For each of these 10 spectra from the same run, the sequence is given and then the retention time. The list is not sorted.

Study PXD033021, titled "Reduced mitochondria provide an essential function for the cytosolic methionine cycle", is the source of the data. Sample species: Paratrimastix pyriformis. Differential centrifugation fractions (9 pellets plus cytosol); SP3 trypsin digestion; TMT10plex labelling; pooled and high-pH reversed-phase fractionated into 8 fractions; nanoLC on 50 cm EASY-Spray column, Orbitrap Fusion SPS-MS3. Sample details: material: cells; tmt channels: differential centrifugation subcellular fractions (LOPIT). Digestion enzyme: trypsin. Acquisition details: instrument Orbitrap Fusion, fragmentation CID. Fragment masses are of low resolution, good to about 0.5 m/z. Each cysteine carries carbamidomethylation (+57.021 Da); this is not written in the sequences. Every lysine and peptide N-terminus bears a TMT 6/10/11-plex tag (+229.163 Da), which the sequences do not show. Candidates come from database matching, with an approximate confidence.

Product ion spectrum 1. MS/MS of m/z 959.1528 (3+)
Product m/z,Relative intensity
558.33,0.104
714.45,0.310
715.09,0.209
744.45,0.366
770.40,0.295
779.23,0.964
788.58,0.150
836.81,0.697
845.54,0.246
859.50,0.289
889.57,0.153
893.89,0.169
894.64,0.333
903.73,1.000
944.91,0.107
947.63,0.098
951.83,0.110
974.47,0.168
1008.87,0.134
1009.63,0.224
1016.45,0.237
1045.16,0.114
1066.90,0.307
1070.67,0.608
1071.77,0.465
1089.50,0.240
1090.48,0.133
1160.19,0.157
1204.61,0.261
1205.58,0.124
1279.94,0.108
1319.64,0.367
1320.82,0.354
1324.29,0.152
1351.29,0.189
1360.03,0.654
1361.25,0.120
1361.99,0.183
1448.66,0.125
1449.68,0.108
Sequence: AQEADDDDDDEKPQGPLTTK
Assignment confidence: 99%
Fragment annotation: {"558.33": "b3", "714.45": "y9(2+)", "744.45": "b5", "779.23": "y10(2+)", "788.58": "y5", "836.81": "y11(2+)", "845.54": "y6", "859.50": "b6", "903.73": "b12(2+)", "951.83": "y13(2+) or b13(2+)", "974.47": "b7", "1016.45": "b14(2+)", "1066.90": "y15(2+)", "1070.67": "y8", "1071.77": "y8 M+1", "1089.50": "b8", "1090.48": "b8 M+1", "1204.61": "b9", "1205.58": "b9 M+1", "1319.64": "b10", "1320.82": "b10 M+1", "1448.66": "b11", "1449.68": "b11 M+1"}
tR = 77.2 min

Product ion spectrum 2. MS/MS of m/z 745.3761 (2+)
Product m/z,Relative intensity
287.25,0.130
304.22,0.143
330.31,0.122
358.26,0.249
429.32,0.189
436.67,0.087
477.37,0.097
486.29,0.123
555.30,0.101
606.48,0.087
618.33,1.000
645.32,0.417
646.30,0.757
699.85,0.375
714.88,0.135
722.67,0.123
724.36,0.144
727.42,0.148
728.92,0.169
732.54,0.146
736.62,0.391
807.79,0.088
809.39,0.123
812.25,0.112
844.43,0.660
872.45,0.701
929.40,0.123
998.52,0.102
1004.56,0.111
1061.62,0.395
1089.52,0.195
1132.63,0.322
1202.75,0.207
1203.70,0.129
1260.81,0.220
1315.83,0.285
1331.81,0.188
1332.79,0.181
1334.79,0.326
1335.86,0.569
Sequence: GAAGCPEGCLLR
Assignment confidence: 99%
Fragment annotation: {"287.25": "b1", "330.31": "a2", "358.26": "b2", "429.32": "b3", "486.29": "b4", "618.33": "y5", "646.30": "b5", "736.62": "p-H2O(2+)", "844.43": "y7", "872.45": "b7", "929.40": "b8", "1004.56": "y8", "1061.62": "y9", "1089.52": "b9", "1132.63": "y10", "1202.75": "b10", "1315.83": "b11"}
tR = 70.5 min

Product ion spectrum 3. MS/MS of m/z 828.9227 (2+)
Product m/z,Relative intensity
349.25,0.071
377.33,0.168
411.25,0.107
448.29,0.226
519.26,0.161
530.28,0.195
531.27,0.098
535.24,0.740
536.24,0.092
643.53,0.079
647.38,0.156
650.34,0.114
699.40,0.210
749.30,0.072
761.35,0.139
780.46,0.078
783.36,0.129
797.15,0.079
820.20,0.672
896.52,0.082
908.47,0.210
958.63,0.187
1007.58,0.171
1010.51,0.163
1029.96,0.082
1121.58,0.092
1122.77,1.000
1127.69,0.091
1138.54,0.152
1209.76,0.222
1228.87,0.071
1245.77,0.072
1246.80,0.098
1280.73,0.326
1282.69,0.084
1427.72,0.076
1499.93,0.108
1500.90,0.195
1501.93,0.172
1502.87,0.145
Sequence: FAAQNFVDCLSR
Assignment confidence: 99%
Fragment annotation: {"349.25": "a1", "377.33": "b1", "448.29": "b2", "519.26": "b3", "535.24": "y4", "536.24": "y4 M+1", "647.38": "b4", "650.34": "y5", "749.30": "y6", "761.35": "b5", "820.20": "p-H2O(2+)", "896.52": "y7", "908.47": "b6", "1007.58": "b7", "1010.51": "y8", "1121.58": "y9-NH3", "1122.77": "b8", "1138.54": "y9", "1209.76": "y10", "1280.73": "y11", "1282.69": "b9"}
tR = 115.7 min

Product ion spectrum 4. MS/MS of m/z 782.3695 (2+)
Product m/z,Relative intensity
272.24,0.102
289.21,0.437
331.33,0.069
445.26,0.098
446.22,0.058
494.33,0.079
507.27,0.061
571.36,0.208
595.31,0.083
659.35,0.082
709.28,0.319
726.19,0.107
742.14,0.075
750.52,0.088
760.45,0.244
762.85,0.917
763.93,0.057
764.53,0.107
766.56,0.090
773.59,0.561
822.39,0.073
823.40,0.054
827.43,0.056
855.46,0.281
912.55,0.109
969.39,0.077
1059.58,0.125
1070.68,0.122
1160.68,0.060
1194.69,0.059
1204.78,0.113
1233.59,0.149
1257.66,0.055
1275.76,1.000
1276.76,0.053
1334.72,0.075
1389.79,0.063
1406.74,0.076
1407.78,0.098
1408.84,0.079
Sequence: TYTMEGFTDNR
Assignment confidence: 99%
Fragment annotation: {"272.24": "y2-NH3", "289.21": "y2", "331.33": "b1", "494.33": "b2", "595.31": "b3", "709.28": "y6", "726.19": "b4", "773.59": "p-H2O(2+)", "827.43": "a5", "855.46": "b5", "912.55": "b6", "969.39": "y8", "1059.58": "b7", "1070.68": "y9", "1160.68": "b8", "1233.59": "y10", "1257.66": "b9-H2O", "1275.76": "b9", "1276.76": "b9 M+1", "1389.79": "b10"}
tR = 84.1 min

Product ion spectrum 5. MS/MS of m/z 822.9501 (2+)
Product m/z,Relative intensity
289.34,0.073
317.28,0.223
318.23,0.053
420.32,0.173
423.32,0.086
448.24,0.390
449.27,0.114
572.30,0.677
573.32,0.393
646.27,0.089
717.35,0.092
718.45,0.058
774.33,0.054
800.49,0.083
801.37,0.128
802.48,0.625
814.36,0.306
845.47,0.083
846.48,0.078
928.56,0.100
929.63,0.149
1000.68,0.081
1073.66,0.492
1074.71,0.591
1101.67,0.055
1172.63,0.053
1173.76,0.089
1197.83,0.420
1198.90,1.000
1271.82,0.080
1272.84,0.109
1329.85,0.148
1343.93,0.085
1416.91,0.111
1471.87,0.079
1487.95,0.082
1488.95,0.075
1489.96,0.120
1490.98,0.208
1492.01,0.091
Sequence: SMPTAGALDVVAQR
Assignment confidence: 99%
Fragment annotation: {"289.34": "a1", "317.28": "b1", "420.32": "a2", "448.24": "b2", "449.27": "b2 M+1", "572.30": "y5", "646.27": "b4", "717.35": "b5", "774.33": "b6", "800.49": "y7", "814.36": "p-H2O(2+)", "845.47": "b7", "928.56": "y9", "1073.66": "b9", "1172.63": "b10", "1197.83": "y12", "1271.82": "b11"}
tR = 99.1 min

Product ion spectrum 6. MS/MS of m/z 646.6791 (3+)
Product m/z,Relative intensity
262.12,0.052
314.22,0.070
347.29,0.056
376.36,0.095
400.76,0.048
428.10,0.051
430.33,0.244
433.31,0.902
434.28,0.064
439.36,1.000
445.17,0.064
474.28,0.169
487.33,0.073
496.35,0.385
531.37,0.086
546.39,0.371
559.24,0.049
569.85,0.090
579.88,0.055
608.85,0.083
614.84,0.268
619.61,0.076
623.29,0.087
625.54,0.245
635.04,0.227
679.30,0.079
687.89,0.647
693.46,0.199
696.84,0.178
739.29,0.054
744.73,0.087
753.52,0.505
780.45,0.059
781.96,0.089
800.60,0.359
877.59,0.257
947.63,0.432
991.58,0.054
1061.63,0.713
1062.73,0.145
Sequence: CPEALFNPSM[+15.9949]IGK
Assignment confidence: 99%
Fragment annotation: {"347.29": "y4(2+)", "376.36": "y1", "400.76": "b5(2+)", "430.33": "y6-H2O(2+)", "433.31": "y2", "434.28": "y2 M+1", "439.36": "y6(2+)", "474.28": "b6(2+)", "487.33": "b2", "496.35": "y7(2+)", "531.37": "b7(2+)", "546.39": "y3", "569.85": "y8(2+)", "579.88": "b8(2+)", "623.29": "b9(2+)", "687.89": "b10-H2O(2+)", "693.46": "y4", "696.84": "b10(2+)", "744.73": "b11-H2O(2+)", "753.52": "b11(2+)", "780.45": "y5", "781.96": "b12(2+)", "800.60": "b5", "877.59": "y6", "947.63": "b6", "991.58": "y7", "1061.63": "b7", "1062.73": "b7 M+1"}
tR = 115.0 min

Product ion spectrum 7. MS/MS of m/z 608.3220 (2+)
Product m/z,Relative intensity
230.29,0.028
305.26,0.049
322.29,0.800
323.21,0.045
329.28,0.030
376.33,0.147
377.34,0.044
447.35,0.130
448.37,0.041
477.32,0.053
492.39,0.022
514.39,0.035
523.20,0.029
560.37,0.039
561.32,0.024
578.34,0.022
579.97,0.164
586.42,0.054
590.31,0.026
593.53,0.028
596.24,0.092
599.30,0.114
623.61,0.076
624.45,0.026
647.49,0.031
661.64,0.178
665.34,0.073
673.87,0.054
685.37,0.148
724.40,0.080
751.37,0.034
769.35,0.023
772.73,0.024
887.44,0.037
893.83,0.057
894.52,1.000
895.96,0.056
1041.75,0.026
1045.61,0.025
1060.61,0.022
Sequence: VYTWDFR
Assignment confidence: 95%
Fragment annotation: {"305.26": "y2-NH3", "322.29": "y2", "329.28": "b1", "492.39": "b2", "593.53": "b3", "599.30": "p-H2O(2+)", "724.40": "y5", "887.44": "y6", "894.52": "b5"}
tR = 105.8 min

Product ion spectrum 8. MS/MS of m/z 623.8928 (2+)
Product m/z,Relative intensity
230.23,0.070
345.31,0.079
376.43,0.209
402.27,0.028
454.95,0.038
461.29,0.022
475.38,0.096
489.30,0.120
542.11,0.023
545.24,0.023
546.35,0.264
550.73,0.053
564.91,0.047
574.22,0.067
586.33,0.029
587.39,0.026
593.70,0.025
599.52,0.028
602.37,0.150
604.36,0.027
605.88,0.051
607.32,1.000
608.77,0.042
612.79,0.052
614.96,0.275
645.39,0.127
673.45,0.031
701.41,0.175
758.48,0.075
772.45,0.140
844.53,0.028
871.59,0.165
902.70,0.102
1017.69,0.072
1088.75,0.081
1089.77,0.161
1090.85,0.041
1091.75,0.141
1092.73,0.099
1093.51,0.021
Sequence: DGSLVAVK
Assignment confidence: 99%
Fragment annotation: {"345.31": "b1", "376.43": "y1", "402.27": "b2", "461.29": "a3", "475.38": "y2", "489.30": "b3", "546.35": "y3", "602.37": "b4", "614.96": "p-H2O(2+)", "645.39": "y4", "673.45": "a5", "701.41": "b5", "758.48": "y5", "772.45": "b6", "871.59": "b7", "902.70": "y7"}
tR = 80.5 min

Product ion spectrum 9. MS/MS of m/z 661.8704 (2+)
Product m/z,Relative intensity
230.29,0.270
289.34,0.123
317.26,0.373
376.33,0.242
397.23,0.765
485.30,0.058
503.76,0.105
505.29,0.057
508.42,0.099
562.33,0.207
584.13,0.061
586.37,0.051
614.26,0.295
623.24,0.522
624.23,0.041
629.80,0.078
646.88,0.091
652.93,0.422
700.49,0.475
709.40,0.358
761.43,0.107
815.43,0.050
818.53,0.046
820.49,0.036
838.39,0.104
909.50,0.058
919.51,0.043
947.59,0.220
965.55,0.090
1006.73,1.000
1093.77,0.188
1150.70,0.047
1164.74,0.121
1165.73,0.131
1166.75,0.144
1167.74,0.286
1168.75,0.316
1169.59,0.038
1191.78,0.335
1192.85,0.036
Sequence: SPAEFGEK
Assignment confidence: 99%
Fragment annotation: {"289.34": "a1", "317.26": "b1", "376.33": "y1", "485.30": "b3", "503.76": "y7(2+)", "505.29": "y2", "562.33": "y3", "586.37": "a4", "614.26": "b4", "652.93": "p-H2O(2+)", "709.40": "y4", "761.43": "b5", "818.53": "b6", "820.49": "y5-H2O", "838.39": "y5", "909.50": "y6", "919.51": "a7", "947.59": "b7", "1006.73": "y7"}
tR = 70.8 min

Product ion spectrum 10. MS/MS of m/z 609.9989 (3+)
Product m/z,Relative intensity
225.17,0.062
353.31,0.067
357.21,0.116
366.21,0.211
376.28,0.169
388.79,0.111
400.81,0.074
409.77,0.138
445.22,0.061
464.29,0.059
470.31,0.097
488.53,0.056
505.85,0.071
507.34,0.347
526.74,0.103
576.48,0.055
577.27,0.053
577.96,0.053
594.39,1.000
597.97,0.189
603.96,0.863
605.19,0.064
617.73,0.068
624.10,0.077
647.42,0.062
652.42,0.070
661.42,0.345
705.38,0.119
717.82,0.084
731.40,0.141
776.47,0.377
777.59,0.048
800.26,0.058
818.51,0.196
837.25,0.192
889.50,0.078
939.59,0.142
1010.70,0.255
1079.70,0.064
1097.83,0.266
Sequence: AYLQAYASHSMK
Assignment confidence: 99%
Fragment annotation: {"366.21": "y4(2+)", "376.28": "y1", "388.79": "b5(2+)", "409.77": "y5(2+)", "445.22": "y6(2+)", "464.29": "b2", "470.31": "b6(2+)", "505.85": "b7(2+)", "507.34": "y2", "526.74": "y7(2+)", "576.48": "y3-H2O", "594.39": "y3", "603.96": "p-H2O(3+)", "652.42": "b10-H2O(2+)", "661.42": "b10(2+)", "705.38": "b4", "717.82": "b11-H2O(2+)", "731.40": "y4", "776.47": "b5", "777.59": "b5 M+1", "818.51": "y5", "889.50": "y6", "939.59": "b6", "1010.70": "b7"}
tR = 79.6 min